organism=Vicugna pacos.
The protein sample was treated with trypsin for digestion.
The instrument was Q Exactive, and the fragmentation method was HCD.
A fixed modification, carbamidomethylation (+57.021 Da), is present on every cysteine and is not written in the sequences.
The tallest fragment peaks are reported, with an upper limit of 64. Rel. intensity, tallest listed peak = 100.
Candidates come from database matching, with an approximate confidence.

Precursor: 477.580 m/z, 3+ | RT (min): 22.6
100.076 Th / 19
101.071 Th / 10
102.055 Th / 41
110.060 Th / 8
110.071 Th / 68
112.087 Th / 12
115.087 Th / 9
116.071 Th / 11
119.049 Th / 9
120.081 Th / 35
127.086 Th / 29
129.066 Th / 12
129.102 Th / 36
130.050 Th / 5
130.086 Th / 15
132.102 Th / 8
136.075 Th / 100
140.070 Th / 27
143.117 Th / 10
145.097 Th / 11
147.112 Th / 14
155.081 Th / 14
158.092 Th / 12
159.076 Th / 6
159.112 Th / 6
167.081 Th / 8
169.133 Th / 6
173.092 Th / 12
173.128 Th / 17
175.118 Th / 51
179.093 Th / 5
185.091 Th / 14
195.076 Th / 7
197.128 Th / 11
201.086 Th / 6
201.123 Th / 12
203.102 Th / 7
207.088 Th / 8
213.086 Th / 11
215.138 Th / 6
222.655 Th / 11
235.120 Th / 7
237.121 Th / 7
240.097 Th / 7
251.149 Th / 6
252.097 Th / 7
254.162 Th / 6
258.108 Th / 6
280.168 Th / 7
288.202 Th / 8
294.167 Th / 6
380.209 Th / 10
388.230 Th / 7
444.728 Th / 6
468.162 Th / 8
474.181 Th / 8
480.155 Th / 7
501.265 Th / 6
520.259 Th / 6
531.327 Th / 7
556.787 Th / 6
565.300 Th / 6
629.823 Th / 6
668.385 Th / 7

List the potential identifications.
ATEQLEAEDRLR [0.99]

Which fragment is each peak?
175.118: y(1)
102.055: E immonium
155.081: b(2)-H2O
173.092: b(2)
158.092: y(1)-NH3
112.087: R-NH3 immonium
145.097: a(2)
222.655: y(3)²⁺
101.071: Q immonium
380.209: y(6)²⁺
288.202: y(2)
280.168: y(4)²⁺
501.265: y(8)²⁺
556.787: y(9)-NH3²⁺
444.728: y(7)²⁺
629.823: y(10)²⁺
565.300: y(9)²⁺

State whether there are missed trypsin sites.
Uncut after R10; total 1.

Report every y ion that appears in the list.
y1, y2, y3, y4, y6, y7, y8, y9 and y10.

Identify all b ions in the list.
b2.